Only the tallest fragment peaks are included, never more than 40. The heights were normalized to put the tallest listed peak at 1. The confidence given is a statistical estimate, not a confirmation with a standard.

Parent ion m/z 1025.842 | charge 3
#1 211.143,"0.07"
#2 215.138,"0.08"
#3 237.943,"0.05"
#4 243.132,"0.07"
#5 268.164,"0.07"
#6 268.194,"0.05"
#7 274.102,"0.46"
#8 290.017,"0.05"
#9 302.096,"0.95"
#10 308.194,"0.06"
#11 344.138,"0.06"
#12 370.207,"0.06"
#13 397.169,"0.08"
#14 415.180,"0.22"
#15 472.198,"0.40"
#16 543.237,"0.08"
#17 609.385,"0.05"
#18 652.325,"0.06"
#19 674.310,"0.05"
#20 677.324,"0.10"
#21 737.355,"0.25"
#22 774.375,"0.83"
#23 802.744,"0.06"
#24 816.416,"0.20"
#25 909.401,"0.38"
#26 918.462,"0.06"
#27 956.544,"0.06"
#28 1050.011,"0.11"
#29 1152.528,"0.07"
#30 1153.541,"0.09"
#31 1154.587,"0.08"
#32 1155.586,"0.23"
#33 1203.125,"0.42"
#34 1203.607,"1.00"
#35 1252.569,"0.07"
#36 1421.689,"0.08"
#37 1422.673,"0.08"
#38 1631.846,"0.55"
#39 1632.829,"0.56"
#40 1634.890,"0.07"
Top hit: (cam)-DELGAQPPLGFFDPLGLVKDGDQATFDR
Chance of being right: 0.20
Other possibilities: D(cam)ELGAQPPLGFFDPLGLVKDGDQATFDR - 0.10; DE(cam)LGAQPPLGFFDPLGLVKDGDQATFDR - 0.10
Assigned peaks, taking the likeliest candidate:
#1 211.143,"0.07" int(PL)
#2 215.138,"0.08" int(EL-CO)
#3 237.943,"0.05" ?
#4 243.132,"0.07" int(EL)
#5 268.164,"0.07" int(PLG)
#6 268.194,"0.05" ?
#7 274.102,"0.46" a2
#8 290.017,"0.05" ?
#9 302.096,"0.95" b2
#10 308.194,"0.06" int(PPL)
#11 344.138,"0.06" ?
#12 370.207,"0.06" int(LGAQ)
#13 397.169,"0.08" b3-H2O
#14 415.180,"0.22" b3
#15 472.198,"0.40" b4
#16 543.237,"0.08" b5
#17 609.385,"0.05" ?
#18 652.325,"0.06" ?
#19 674.310,"0.05" ?
#20 677.324,"0.10" int(PLGFFD)
#21 737.355,"0.25" y6
#22 774.375,"0.83" ?
#23 802.744,"0.06" ?
#24 816.416,"0.20" y15²⁺
#25 909.401,"0.38" y8
#26 918.462,"0.06" ?
#27 956.544,"0.06" ?
#28 1050.011,"0.11" ?
#29 1152.528,"0.07" y10
#30 1153.541,"0.09" y10 iso1
#31 1154.587,"0.08" y21²⁺
#32 1155.586,"0.23" ?
#33 1203.125,"0.42" y22²⁺
#34 1203.607,"1.00" ?
#35 1252.569,"0.07" ?
#36 1421.689,"0.08" y13
#37 1422.673,"0.08" ?
#38 1631.846,"0.55" y15
#39 1632.829,"0.56" ?
#40 1634.890,"0.07" ?

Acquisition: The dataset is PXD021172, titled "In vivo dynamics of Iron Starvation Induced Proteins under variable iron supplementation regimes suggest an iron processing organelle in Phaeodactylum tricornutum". Organism: Phaeodactylum tricornutum. Sample details: material: cells. The protein sample was treated with trypsin for digestion. These spectra were measured on Q Exactive Plus.